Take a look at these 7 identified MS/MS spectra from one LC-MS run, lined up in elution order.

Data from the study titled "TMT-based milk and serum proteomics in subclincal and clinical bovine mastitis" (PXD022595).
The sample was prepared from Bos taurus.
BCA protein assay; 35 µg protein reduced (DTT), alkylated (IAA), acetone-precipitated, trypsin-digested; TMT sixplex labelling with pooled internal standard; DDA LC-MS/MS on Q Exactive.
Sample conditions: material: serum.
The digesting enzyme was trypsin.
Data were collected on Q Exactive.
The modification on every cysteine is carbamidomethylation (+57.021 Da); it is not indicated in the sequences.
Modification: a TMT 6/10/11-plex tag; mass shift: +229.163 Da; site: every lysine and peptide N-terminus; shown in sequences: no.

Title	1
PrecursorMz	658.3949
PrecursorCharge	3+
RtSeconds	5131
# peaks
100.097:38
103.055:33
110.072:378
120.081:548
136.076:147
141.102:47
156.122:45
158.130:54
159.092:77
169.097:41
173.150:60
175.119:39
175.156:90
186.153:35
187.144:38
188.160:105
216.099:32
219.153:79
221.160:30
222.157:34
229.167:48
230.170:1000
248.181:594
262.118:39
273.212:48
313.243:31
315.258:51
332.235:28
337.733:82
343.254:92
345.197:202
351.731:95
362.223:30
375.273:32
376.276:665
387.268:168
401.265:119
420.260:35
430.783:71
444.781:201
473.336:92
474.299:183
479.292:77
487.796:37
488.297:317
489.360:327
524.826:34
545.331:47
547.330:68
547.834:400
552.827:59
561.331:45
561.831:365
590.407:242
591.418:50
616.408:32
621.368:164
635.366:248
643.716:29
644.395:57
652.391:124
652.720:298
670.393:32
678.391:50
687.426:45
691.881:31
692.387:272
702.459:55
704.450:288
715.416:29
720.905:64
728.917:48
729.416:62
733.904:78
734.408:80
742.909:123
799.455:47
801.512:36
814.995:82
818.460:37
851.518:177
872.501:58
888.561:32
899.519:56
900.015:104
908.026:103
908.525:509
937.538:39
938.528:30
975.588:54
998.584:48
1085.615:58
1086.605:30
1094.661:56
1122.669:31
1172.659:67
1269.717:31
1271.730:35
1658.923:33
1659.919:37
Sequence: DKVSSFFNTLK (prob. 99%)
Share of listed intensity explained: 55%
Bond coverage: 10 of 10
Source protein: Apolipoprotein A-IV (APOA4, Q32PJ2)
Measured neutral mass: 1972.163 Da
Ion assignments: y1+ 376.276, y2+ 489.360, y3+ 590.407, y4+ 704.450, y5+ 851.518, y6+ 998.584, y7+ 1085.615, y8+ 1172.659, y9+ 1271.730, y10++ 814.995, b1+ 345.197, b2+ 702.459, b2++ 351.731, b3++ 401.265, b4+ 888.561, b4++ 444.781, b5+ 975.588, b5++ 488.297, b6++ 561.831, b7+ 1269.717, b7++ 635.366, b8++ 692.387, b9++ 742.909, b10++ 799.455, y4-NH3+ 687.426, b5-H2O++ 479.292, b6-H2O++ 552.827, b9-H2O++ 733.904, precursor-H2O+++ 652.391, precursor-NH3+++ 652.720, internal NT 216.099, internal FN 262.118, Imm-F 120.081, cleaved tag 230.170, b9-H2O++ 13C 734.408

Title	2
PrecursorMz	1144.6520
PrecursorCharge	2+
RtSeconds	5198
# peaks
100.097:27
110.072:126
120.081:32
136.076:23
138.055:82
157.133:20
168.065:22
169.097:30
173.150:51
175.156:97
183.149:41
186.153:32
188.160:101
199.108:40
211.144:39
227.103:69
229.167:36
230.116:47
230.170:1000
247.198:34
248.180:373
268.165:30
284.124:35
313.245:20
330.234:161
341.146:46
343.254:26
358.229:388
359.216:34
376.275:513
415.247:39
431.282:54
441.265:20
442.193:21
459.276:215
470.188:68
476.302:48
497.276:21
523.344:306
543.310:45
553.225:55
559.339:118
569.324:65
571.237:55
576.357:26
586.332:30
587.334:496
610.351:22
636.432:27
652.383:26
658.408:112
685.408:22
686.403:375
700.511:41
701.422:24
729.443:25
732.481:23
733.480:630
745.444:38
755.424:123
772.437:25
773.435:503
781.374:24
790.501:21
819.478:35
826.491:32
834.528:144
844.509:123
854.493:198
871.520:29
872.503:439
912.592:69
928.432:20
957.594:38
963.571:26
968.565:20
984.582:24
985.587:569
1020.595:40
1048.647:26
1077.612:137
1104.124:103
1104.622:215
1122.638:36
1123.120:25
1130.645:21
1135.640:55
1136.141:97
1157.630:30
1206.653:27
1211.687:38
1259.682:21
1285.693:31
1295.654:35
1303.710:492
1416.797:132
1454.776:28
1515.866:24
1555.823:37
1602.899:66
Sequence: QTQVSVLPEGGETPLFK (prob. 99%)
Share of listed intensity explained: 77%
Bond coverage: 16 of 16
Source protein: Gelsolin (GSN, Q3SX14)
Measured neutral mass: 2287.289 Da
Ion assignments: y1+ 376.275, y2+ 523.344, y3+ 636.432, y4+ 733.480, y5+ 834.528, y6+ 963.571, y7+ 1020.595, y8+ 1077.612, y9+ 1206.653, y10+ 1303.710, y11+ 1416.797, y12+ 1515.866, y13+ 1602.899, b1+ 358.229, b2+ 459.276, b3+ 587.334, b4+ 686.403, b5+ 773.435, b6+ 872.503, b7+ 985.587, b9+ 1211.687, b12+ 1454.776, b13+ 1555.823, y10-H2O+ 1285.693, b2-H2O+ 441.265, b3-H2O+ 569.324, b5-H2O+ 755.424, b6-H2O+ 854.493, b7-NH3+ 968.565, a1+ 330.234, a2+ 431.282, a3+ 559.339, a4+ 658.408, a5+ 745.444, a6+ 844.509, a7+ 957.594, precursor-H2O++ 1135.640, precursor-NH3++ 1136.141, internal LP-CO 183.149, internal TP 199.108, internal LP 211.144, internal PE 227.103, internal PEG 284.124, internal PEGG 341.146, internal PEGGE 470.188, internal PEGGET 571.237, Imm-F 120.081, cleaved tag 230.170

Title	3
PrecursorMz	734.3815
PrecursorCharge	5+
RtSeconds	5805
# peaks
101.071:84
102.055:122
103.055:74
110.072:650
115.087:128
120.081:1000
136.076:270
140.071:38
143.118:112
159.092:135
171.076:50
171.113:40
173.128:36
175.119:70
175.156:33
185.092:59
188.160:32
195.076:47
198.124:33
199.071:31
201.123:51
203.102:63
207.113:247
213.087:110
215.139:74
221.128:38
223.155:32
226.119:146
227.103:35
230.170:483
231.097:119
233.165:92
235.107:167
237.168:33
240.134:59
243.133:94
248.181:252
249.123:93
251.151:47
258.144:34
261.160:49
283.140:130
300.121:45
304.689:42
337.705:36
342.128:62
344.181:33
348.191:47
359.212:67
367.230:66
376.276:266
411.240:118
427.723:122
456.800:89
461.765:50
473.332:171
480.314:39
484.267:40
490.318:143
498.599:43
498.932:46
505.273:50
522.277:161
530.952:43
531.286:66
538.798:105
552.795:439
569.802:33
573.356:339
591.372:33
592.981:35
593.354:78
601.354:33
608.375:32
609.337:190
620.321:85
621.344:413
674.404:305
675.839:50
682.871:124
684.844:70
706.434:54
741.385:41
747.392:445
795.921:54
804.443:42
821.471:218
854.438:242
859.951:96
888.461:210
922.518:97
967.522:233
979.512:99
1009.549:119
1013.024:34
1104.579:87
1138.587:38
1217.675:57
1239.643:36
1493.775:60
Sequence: HLQMDIHIFEPQGISFLETESTFM[Oxidation]TNK (prob. 90%)
Share of listed intensity explained: 74%
Bond coverage: 15 of 26
Source protein: Inter-alpha-trypsin inhibitor heavy chain H4 (ITIH4, Q3T052)
Measured neutral mass: 3666.871 Da
Ion assignments: y1+ 376.276, y2+ 490.318, y3+ 591.372, b1+ 367.230, b2+ 480.314, b3+ 608.375, b3++ 304.689, b5+ 854.438, b5++ 427.723, b6+ 967.522, b6++ 484.267, b7+ 1104.579, b7++ 552.795, b8+ 1217.675, b8++ 609.337, b9++ 682.871, b10+ 1493.775, b10++ 747.392, b10+++ 498.599, b11++ 795.921, b11+++ 530.952, b12++ 859.951, b13++ 888.461, y3-H2O+ 573.356, y4-CH4SO+ 674.404, y5-CH4SO+ 821.471, y6-CH4SO+ 922.518, y7-CH4SO+ 1009.549, y8-CH4SO+ 1138.587, y9-CH4SO+ 1239.643, b15-H2O++ 979.512, internal GI-CO 143.118, internal GI 171.113, internal IS-CO 173.128, internal PQ-CO 198.124, internal IS 201.123, internal ET-CO 203.102, internal SF-CO 207.113, internal ET-H2O 213.087, internal LE-CO 215.139, internal TF-CO 221.128, internal IH-CO 223.155, internal PQ 226.119, internal EP 227.103, internal ET 231.097, internal IF-CO 233.165, internal SF 235.107, internal GIS-H2O 240.134, internal LE 243.133, internal TF 249.123, internal IH 251.151, internal GIS 258.144, internal IF 261.160, internal PQG 283.140, internal LET 344.181, internal ISF 348.191, Imm-Q 101.071, Imm-E 102.055, Imm-H 110.072, Imm-F 120.081, cleaved tag 230.170, b10+++ 13C 498.932, b11+++ 13C 531.286

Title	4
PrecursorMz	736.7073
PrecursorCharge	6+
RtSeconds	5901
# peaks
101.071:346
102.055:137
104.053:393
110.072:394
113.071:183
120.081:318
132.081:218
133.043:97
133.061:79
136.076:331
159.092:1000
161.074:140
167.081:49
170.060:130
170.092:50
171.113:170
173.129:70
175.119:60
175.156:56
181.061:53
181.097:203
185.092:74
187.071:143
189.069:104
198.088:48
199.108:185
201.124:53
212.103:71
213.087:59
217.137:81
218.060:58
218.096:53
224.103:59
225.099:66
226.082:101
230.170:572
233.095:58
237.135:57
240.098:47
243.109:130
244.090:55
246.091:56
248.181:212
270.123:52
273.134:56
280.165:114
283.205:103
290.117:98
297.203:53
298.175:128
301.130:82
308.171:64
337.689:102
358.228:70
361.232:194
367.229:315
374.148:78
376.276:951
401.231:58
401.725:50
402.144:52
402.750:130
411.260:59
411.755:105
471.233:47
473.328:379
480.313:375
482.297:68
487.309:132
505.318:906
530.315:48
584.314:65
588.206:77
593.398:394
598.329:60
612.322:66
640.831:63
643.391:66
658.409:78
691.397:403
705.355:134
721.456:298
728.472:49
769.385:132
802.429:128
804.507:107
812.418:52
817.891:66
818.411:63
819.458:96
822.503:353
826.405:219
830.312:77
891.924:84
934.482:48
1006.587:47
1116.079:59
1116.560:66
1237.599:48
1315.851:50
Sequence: HLIQTPSGCGEQNMIGMTPTVIAVHYLDSTDQWEK (prob. 99%)
Share of listed intensity explained: 78%
Bond coverage: 19 of 34
Measured neutral mass: 4414.200 Da
Ion assignments: y1+ 376.276, y2+ 505.318, y3+ 691.397, y4+ 819.458, y5+ 934.482, y8+ 1237.599, y17++ 1116.079, b1+ 367.229, b2+ 480.313, b3+ 593.398, b3++ 297.203, b4+ 721.456, b4++ 361.232, b5+ 822.503, b5++ 411.755, b7+ 1006.587, b9++ 612.322, b10++ 640.831, b11++ 705.355, b12++ 769.385, b13++ 826.405, b14++ 891.924, y2-H2O+ 487.309, y3-NH3++ 337.689, y4-NH3+ 802.429, y4-H2O++ 401.231, b5-H2O++ 402.750, b13-NH3++ 817.891, internal GM-CO 161.074, internal PS-H2O 167.081, internal IG 171.113, internal TV-CO 173.129, internal TP-H2O 181.097, internal PS 185.092, internal GE 187.071, internal GM 189.069, internal TP 199.108, internal TV 201.124, internal GC 218.060, internal NM-CO 218.096, internal MT 233.095, internal VH 237.135, internal QN 243.109, internal DQ 244.090, internal NM 246.091, internal HY-CO 273.134, internal PTV-H2O 280.165, internal GMT 290.117, internal PTV 298.175, internal HY 301.130, internal AVH 308.171, internal QNM 374.148, internal PSGC 402.144, internal PTVI 411.260, internal AVHY 471.233, internal PTVIA 482.297, internal PSGCGE 588.206, Imm-Q 101.071, Imm-E 102.055, Imm-M 104.053, Imm-H 110.072, Imm-C(cam) 133.043, Imm-Y 136.076, Imm-W 159.092, cleaved tag 230.170

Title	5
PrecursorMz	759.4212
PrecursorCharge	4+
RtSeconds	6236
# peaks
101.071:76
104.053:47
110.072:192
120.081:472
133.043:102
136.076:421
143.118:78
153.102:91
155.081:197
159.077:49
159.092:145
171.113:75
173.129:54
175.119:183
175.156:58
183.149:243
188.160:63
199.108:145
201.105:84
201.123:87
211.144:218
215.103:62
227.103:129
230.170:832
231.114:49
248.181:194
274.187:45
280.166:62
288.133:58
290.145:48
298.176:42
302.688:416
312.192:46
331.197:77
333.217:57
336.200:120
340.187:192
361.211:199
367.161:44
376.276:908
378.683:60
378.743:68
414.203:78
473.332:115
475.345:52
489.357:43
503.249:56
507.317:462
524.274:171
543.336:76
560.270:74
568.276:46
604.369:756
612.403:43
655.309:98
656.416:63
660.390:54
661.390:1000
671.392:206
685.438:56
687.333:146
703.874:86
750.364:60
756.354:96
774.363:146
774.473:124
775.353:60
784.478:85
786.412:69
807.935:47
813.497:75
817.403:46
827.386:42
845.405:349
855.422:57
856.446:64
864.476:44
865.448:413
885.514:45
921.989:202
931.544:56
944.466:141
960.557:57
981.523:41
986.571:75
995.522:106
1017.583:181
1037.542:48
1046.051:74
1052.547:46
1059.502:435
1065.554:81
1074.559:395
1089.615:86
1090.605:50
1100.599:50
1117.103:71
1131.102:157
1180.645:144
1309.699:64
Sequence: MYYSAVDPTKDIFTGLIGPMK (prob. 99%)
Share of listed intensity explained: 66%
Bond coverage: 18 of 20
Source protein: ferroxidase (CP, A0A3Q1NJB1)
Measured neutral mass: 3033.656 Da
Ion assignments: y1+ 376.276, y2+ 507.317, y3+ 604.369, y3++ 302.688, y4+ 661.390, y4++ 331.197, y5+ 774.473, b1+ 361.211, b2+ 524.274, b3+ 687.333, b4+ 774.363, b5+ 845.405, b6+ 944.466, b7+ 1059.502, b10++ 807.935, b11++ 865.448, b12++ 921.989, b13++ 995.522, b14++ 1046.051, b15++ 1074.559, b16++ 1131.102, y13-NH3++ 931.544, b4-H2O+ 756.354, b11-H2O++ 856.446, b14-NH3++ 1037.542, b15-H2O++ 1065.554, a1+ 333.217, internal AV-CO 143.118, internal GP 155.081, internal SA 159.077, internal AV 171.113, internal PT 199.108, internal VD 215.103, internal DPTK 671.392, internal PTKDI 784.478, Imm-M 104.053, Imm-F 120.081, Imm-Y 136.076, cleaved tag 230.170

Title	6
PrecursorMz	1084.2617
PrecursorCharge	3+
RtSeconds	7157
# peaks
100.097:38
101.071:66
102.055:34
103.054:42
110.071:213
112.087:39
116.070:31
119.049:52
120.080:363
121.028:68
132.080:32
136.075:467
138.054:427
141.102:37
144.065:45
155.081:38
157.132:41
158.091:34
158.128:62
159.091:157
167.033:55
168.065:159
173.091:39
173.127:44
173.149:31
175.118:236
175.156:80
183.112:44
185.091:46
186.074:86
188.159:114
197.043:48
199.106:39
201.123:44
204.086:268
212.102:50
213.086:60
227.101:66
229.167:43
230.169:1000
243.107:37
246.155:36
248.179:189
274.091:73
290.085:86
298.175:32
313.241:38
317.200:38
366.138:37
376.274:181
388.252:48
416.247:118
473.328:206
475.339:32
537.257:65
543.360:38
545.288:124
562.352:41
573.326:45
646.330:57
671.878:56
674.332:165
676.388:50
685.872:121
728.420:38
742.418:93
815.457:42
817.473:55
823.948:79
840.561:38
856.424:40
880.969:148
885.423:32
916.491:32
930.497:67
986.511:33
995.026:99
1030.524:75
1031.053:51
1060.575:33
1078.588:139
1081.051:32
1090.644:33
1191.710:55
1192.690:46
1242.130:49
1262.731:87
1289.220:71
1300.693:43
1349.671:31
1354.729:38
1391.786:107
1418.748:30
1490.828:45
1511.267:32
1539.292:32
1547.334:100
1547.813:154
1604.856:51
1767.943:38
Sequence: WEEPNQKLYNVEATSYALLALLAR (prob. 90%)
Share of listed intensity explained: 45%
Bond coverage: 16 of 23
Measured neutral mass: 3249.763 Da
Ion assignments: y1+ 175.118, y2+ 246.155, y5+ 543.360, y8+ 840.561, y10+ 1090.644, y11+ 1191.710, y12+ 1262.731, y13+ 1391.786, y14+ 1490.828, y16+ 1767.943, y21++ 1289.220, b1+ 416.247, b2+ 545.288, b3+ 674.332, b5+ 885.423, b7++ 685.872, b8++ 742.418, b9++ 823.948, b10++ 880.969, b11++ 930.497, b12++ 995.026, b13++ 1030.524, b14++ 1081.051, b19++ 1354.729, y1-NH3+ 158.091, b12-NH3++ 986.511, a1+ 388.252, a3+ 646.330, precursor-NH3+++ 1078.588, Imm-Q 101.071, Imm-E 102.055, Imm-R-NH3 112.087, Imm-Y 136.075, Imm-W 159.091, cleaved tag 230.169

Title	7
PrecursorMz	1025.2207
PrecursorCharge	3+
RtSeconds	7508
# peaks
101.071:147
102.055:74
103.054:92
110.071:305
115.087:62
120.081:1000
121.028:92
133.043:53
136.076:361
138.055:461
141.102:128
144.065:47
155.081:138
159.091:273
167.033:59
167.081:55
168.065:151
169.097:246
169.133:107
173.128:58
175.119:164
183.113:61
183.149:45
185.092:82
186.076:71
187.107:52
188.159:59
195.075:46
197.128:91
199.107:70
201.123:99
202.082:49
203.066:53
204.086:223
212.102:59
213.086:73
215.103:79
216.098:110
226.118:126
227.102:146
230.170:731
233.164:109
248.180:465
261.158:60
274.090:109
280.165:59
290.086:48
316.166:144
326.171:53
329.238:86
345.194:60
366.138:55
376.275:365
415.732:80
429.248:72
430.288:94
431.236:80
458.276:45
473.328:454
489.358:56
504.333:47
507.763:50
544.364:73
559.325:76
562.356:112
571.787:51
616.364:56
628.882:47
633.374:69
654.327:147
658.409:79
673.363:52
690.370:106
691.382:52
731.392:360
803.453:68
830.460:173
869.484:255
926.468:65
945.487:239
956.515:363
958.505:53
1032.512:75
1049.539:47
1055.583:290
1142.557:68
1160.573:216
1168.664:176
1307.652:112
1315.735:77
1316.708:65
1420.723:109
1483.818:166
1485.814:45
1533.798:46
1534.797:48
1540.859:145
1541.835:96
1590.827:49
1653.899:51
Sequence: VTWDVDSQFLLGPAFLVSPVLEANAR (prob. 99%)
Share of listed intensity explained: 45%
Bond coverage: 20 of 25
Source protein: Maltase-glucoamylase (MGAM, A0ABI0NWJ5)
Measured neutral mass: 3072.640 Da
Ion assignments: y1+ 175.119, y4+ 431.236, y6+ 673.363, y8+ 869.484, y9+ 956.515, y10+ 1055.583, y11+ 1168.664, y12+ 1315.735, y14+ 1483.818, y15+ 1540.859, b1+ 329.238, b2+ 430.288, b3+ 616.364, b4+ 731.392, b5+ 830.460, b6+ 945.487, b7+ 1032.512, b8+ 1160.573, b9+ 1307.652, b10+ 1420.723, b11+ 1533.798, b12+ 1590.827, b8-H2O+ 1142.557, internal GPA 226.118, internal PAF 316.166, internal PAFL 429.248, Imm-Q 101.071, Imm-E 102.055, Imm-F 120.081, Imm-W 159.091, cleaved tag 230.170, b11+ 13C 1534.797